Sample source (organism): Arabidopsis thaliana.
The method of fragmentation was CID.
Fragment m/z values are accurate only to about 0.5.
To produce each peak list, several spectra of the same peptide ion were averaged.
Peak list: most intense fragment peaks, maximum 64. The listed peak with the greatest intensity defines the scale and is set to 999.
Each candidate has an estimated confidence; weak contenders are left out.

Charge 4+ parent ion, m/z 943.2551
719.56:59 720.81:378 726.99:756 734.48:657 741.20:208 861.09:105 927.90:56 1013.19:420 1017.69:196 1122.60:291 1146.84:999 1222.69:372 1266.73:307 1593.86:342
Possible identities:
1. [+304.2054]-TLQALQYVQENPDEVC[+57.0215]PAGWK[+304.2054]PGEK[+304.2054] | weak
Annotation: y4+ at 734.48 | y8++ at 741.20 | y14+++ at 726.99 | y15++ +N at 1146.84 | b7+ at 1122.60